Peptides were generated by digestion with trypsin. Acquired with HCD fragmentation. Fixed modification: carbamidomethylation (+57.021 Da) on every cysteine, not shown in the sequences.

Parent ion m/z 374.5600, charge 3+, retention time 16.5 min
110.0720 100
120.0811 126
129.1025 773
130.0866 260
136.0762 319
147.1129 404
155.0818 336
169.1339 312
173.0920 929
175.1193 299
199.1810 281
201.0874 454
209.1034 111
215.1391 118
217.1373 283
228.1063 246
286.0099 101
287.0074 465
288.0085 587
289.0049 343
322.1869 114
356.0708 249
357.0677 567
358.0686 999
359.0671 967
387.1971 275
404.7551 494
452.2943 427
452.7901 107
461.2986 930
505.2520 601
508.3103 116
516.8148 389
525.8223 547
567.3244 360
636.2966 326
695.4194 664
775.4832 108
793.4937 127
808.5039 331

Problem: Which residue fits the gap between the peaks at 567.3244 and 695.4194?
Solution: The observed gap, 128.0950, agrees with the residue mass of lysine (K), 128.0950.

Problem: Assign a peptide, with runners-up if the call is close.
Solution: AELLKRYTK
Reliability: 0.99
Other possibilities: n/a

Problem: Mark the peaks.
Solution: 129.10 = y1-H2O, 130.09 = y1-NH3, 136.08 = Y immonium, 147.11 = y1, 173.09 = a2, 201.09 = b2, 404.76 = y6++, 452.29 = y7-H2O++, 461.30 = y7++, 516.81 = y8-H2O++, 525.82 = y8++, 567.32 = y4, 695.42 = y5, 808.50 = y6

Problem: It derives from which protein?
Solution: STAM-binding protein (STAMBP, O95630), residues 108 to 116.